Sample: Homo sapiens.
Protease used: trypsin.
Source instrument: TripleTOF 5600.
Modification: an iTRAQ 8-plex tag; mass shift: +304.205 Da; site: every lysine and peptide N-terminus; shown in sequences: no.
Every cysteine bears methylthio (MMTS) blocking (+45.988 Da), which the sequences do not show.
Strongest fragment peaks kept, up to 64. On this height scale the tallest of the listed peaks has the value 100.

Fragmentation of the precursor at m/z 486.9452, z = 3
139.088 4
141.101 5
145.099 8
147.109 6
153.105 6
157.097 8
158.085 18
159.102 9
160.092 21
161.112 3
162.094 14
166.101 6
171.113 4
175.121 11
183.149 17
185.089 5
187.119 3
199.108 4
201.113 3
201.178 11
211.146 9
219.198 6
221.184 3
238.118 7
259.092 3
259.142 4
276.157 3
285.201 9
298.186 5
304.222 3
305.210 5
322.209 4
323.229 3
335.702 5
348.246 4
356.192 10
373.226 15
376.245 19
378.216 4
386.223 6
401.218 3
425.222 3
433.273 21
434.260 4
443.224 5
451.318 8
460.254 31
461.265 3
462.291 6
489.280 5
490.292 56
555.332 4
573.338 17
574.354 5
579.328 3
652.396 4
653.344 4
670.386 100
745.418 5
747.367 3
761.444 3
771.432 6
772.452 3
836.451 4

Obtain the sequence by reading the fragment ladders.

The neutral mass of the precursor (m/z 486.9452, 3+) is 1457.814 Da.

y series (read from the C-terminus; start 19.018, water plus a proton):
y1 175.121: +156.103 = R
y3 373.226: +198.105 = possibly P + T
y4 460.254: +87.028 = S
y5 573.338: +113.084 = L/I
y6 670.386: +97.048 = P
y7 771.432: +101.046 = T
Final y -> MH+: 687.39 = a stretch of undetermined residues

b ladder as read from the N-terminus, with a proton (1.007) as the base:
b1 376.245: +375.238 = A with the terminal +304.21
b2 433.273: +57.028 = G
b3 490.292: +57.019 = G

b 490.292 plus y 771.432 differs from the neutral mass plus two protons by 198.10 = possibly P + T

Reading, N- to C-terminus: AGG{198.10}TPLS{198.105}R (unresolved stretches are given as masses). Each L may be isoleucine.

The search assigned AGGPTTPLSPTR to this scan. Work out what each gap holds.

198.10: PT, 198.100 by calculation
198.105: PT, 198.100 by calculation
Calculated mass 1457.814 Da; observed 1457.814 Da.

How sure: secure, 99%
Fragment matches: 175.121 [y1+], 373.226 [y3+], 460.254 [y4+], 573.338 [y5+], 670.386 [y6+], 335.702 [y6++], 771.432 [y7+], 386.223 [y7++], 376.245 [b1+], 433.273 [b2+], 490.292 [b3+], 259.142 [y2-NH3+], 356.192 [y3-NH3+], 443.224 [y4-NH3+], 555.332 [y5-H2O+], 462.291 [a3+], 171.113 [internal-PT-CO], 183.149 [internal-PL-CO], 199.108 [internal-PT], 211.146 [internal-PL]